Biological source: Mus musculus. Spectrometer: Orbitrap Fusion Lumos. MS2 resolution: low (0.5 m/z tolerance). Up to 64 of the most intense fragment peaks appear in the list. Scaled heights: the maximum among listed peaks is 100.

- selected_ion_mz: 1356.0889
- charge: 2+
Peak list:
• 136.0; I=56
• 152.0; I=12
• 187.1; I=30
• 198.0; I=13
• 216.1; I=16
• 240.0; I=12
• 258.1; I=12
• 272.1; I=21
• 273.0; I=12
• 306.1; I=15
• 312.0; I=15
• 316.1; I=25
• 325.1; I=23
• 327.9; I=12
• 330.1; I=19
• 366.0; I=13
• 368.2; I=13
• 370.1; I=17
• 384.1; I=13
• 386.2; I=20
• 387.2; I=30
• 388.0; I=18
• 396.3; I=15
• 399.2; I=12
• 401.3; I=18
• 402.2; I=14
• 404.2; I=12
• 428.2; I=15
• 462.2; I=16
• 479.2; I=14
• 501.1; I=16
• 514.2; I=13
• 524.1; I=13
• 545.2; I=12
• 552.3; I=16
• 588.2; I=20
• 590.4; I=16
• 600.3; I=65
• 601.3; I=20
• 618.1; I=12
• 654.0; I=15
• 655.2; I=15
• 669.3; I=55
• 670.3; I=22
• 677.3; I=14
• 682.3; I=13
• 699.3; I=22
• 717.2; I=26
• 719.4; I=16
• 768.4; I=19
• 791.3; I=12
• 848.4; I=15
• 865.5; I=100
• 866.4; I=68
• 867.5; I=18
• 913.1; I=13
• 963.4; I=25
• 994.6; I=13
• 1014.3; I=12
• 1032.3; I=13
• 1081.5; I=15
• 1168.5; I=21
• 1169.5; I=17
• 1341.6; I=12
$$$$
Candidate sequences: {"DAEAGGSQSQTPGSTASSEPVS[+79.9663]PVQEK": 0.99}
Modifications: phosphorylation on S22 | Formula: C106H172N31O50P | Monoisotopic mass: 2710.1607 Da | Mass error: +0.9 ppm | Share of listed intensity explained: 51% | Bonds covered: 10 of 26 | Protein's organism: Mus musculus | Measured neutral mass: 2710.163 Da | Order not shown by the fragments: D1-A2, Q8-T11, P12-E19, V21-S22, P23-V24, Q25-K27
Annotated peaks: 404.2 (y3) | 600.3 (y5) | 866.4 (y7) | 963.4 (y8) | 187.1 (b2) | 316.1 (b3) | 387.2 (b4) | 501.1 (b6) | 588.2 (b7) | 1032.3 (b11) | 258.1 (y2-H2O) | 386.2 (y3-H2O) | 669.3 (y6-H3PO4) | 768.4 (y7-H3PO4) | 848.4 (y7-H2O) | 865.5 (y8-H3PO4) | 994.6 (y9-H3PO4) | 1081.5 (y10-H3PO4) | 699.3 (b8-NH3) | 1014.3 (b11-H2O) | 1168.5 (b13-H2O or y11-H3PO4) | 601.3 (y5 isotope) | 670.3 (y6-H3PO4 isotope) | 867.5 (y7 isotope)